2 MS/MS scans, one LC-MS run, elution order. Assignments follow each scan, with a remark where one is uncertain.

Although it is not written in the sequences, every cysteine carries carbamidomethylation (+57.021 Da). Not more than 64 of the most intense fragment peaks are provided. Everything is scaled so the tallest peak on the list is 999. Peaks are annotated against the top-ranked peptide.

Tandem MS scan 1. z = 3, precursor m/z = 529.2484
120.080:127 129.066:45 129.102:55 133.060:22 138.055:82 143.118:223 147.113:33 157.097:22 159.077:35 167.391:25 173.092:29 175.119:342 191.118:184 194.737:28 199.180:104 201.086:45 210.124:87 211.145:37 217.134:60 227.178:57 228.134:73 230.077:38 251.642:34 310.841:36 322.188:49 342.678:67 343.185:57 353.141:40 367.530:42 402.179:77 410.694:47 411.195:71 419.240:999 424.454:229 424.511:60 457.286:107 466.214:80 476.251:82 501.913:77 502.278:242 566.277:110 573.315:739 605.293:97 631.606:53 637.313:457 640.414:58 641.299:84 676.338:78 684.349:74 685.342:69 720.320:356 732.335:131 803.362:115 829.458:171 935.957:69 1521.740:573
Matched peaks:
  175.12 y1
  322.19 y2
  419.24 y3
  210.12 y3^2
  566.28 y4
  637.31 y5
  476.25 b4
  605.29 b5
  720.32 b6
  502.28 y4-64
  573.32 y5-64
  803.36 b7-18
  402.18 b7-18^2
  466.21 b8-18^2
  191.12 a2
  120.08 imm(F)
Proposed peptide: AFK(+14.02)DEDTQAM(+15.99)PFR, 60% / AFKD(+14.02)EDTQAM(+15.99)PFR, 25% / other, 15%

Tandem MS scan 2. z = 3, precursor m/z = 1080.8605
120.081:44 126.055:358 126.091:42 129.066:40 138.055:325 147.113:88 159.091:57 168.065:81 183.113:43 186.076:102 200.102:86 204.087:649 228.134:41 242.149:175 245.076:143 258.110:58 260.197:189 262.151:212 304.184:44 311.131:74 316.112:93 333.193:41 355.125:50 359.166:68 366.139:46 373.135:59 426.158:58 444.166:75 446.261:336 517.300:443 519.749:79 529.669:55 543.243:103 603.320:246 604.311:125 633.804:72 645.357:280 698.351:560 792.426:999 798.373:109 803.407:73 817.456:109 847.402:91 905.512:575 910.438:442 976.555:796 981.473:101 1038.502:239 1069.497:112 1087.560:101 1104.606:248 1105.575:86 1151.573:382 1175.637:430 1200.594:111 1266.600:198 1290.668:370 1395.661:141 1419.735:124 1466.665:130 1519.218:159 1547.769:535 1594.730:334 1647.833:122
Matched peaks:
  147.11 y1
  260.20 y2
  446.26 y4
  517.30 y5
  645.36 y6
  792.43 y7
  905.51 y8
  976.56 y9
  1104.61 y10
  1175.64 y11
  1290.67 y12
  1547.77 y14
  242.15 b2
  698.35 b6
  910.44 b8
  981.47 b9
  1038.50 b10
  519.75 b10^2
  1151.57 b11
  1266.60 b12
  633.80 b12^2
  1395.66 b13
  1466.67 b14
  1594.73 b15
  847.40 b16^2
  1087.56 y10-17
  129.07 internal AG
  200.10 internal QA
  228.13 internal QV
  245.08 internal DE
  258.11 internal EQ
  316.11 internal DEA
  355.13 internal EQD-18
  373.14 internal EQD
  120.08 imm(F)
Proposed peptide: LQANRDPDAGIDEAQVEQDAQALFQAGELK, 99%

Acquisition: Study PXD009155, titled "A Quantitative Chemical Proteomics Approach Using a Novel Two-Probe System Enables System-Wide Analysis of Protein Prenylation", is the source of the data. Organisms in this study: Homo sapiens and Mus musculus. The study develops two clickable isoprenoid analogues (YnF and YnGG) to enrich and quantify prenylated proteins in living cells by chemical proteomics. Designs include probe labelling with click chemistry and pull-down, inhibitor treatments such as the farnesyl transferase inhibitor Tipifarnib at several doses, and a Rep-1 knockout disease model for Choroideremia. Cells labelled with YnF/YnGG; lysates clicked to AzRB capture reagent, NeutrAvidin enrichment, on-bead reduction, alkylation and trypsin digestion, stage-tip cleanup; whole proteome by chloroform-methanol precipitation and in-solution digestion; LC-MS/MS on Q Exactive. Digestion protease: trypsin. Acquisition was done on Q Exactive.